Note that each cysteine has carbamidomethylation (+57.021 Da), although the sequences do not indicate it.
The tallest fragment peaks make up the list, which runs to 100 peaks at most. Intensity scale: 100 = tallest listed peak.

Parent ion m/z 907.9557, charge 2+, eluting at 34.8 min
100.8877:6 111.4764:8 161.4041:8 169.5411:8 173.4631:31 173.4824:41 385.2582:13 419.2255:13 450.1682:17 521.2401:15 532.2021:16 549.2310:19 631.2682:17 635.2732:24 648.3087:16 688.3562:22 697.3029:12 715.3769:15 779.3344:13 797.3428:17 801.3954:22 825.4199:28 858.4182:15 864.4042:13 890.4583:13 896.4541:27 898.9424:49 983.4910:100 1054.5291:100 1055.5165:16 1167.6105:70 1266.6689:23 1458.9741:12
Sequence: VNGDYVLASAHSSELPR
Estimated confidence: almost certain
Modified residues: none
Chemical formula: C78H123N23O27
Theoretical neutral mass: 1813.8959 Da
Share of listed intensity explained: 68%
Cleavages seen: 11 of 16
Source protein: 60S ribosomal protein L5 (rpl5b, B6K5U0)
Protein positions: 68-84
Ion assignments: y3 at 385.26 | b5-NH3 at 532.20 | b5 at 549.23 | b6-NH3 at 631.27 | b6 at 648.31 | y6 at 688.36 | y13^2+ at 715.38 | y15^2+ at 801.40 | y7 at 825.42 | y16^2+ at 858.42 | y8 at 896.45 | parent-H2O^2+ at 898.94 | y9 at 983.49 | y10 at 1054.53 | y11 at 1167.61 | y12 at 1266.67

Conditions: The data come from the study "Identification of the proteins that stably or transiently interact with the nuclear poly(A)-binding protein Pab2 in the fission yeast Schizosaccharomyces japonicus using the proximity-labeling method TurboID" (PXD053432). Organism: Schizosaccharomyces japonicus. Cells lysed in RIPA buffer; biotinylated proteins captured on streptavidin beads, trypsin-digested, desalted on SOLAµ plates; label-free nanoLC-MS/MS (Easy-nLC 1200, 60-min C18 gradient) on Orbitrap Fusion; MaxQuant search. Experimental condition: material: vegetative cells; genotype: Pab2-TurboID fusion; treatment: bait: Pab2-TurboID proximity labeling; extract: streptavidin enrichment of biotinylated proteins. Enzyme used for proteolysis: trypsin. Tandem mass spectra were obtained on Orbitrap Fusion by means of HCD fragmentation.